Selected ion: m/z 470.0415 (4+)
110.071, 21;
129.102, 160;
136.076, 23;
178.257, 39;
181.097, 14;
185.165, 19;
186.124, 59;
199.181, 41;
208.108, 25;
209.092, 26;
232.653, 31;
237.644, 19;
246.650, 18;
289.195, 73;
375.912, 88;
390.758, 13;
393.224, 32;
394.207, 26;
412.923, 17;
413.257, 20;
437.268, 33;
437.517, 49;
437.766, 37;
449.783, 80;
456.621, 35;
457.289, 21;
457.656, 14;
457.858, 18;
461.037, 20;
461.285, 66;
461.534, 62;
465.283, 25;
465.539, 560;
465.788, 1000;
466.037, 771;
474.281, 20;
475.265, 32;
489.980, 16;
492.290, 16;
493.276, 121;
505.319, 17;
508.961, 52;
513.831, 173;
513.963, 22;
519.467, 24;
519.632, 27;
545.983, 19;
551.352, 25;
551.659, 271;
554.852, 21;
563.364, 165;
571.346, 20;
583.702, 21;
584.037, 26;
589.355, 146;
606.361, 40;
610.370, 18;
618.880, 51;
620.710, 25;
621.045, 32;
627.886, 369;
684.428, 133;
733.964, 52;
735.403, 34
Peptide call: QPGKVIEVKAKRRTGPL
How sure: confident, 99%
Molecular formula: C83H149N27O22 | Share of listed intensity explained: 72% | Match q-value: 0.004 | Protein match: Ester hydrolase C11orf54 (C11orf54, Q9H0W9)
Assignments:
110.071, 21 <n/a>;
129.102, 160 <n/a>;
136.076, 23 <n/a>;
178.257, 39 <n/a>;
181.097, 14 <n/a>;
185.165, 19 <n/a>;
186.124, 59 <int(GK)>;
199.181, 41 <n/a>;
208.108, 25 <b2-H2O>;
209.092, 26 <b2-NH3>;
232.653, 31 <n/a>;
237.644, 19 <n/a>;
246.650, 18 <b5-H2O^2>;
289.195, 73 <n/a>;
375.912, 88 <y10^3>;
390.758, 13 <n/a>;
393.224, 32 <b4-H2O>;
394.207, 26 <b4-NH3>;
412.923, 17 <n/a>;
413.257, 20 <n/a>;
437.268, 33 <n/a>;
437.517, 49 <n/a>;
437.766, 37 <n/a>;
449.783, 80 <y8^2>;
456.621, 35 <y12^3>;
457.289, 21 <n/a>;
457.656, 14 <n/a>;
457.858, 18 <n/a>;
461.037, 20 <n/a>;
461.285, 66 <n/a>;
461.534, 62 <n/a>;
465.283, 25 <n/a>;
465.539, 560 <precursor-H2O^4>;
465.788, 1000 <precursor-NH3^4>;
466.037, 771 <precursor-NH3^4 iso1>;
474.281, 20 <n/a>;
475.265, 32 <n/a>;
489.980, 16 <n/a>;
492.290, 16 <b5-H2O>;
493.276, 121 <b5-NH3>;
505.319, 17 <y9-NH3^2>;
508.961, 52 <n/a>;
513.831, 173 <y9^2>;
513.963, 22 <n/a>;
519.467, 24 <n/a>;
519.632, 27 <n/a>;
545.983, 19 <n/a>;
551.352, 25 <y15^3>;
551.659, 271 <n/a>;
554.852, 21 <y10-NH3^2>;
563.364, 165 <y10^2>;
571.346, 20 <n/a>;
583.702, 21 <y16^3>;
584.037, 26 <y16^3 iso1>;
589.355, 146 <n/a>;
606.361, 40 <b6-NH3>;
610.370, 18 <n/a>;
618.880, 51 <y11-H2O^2>;
620.710, 25 <n/a>;
621.045, 32 <n/a>;
627.886, 369 <y11^2>;
684.428, 133 <y12^2>;
733.964, 52 <y13^2>;
735.403, 34 <b7-NH3>

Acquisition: Sample species: Homo sapiens. Keep in mind that nobody digested this sample with a protease before measuring it. Spectra from Orbitrap Fusion Lumos, fragmentation method HCD.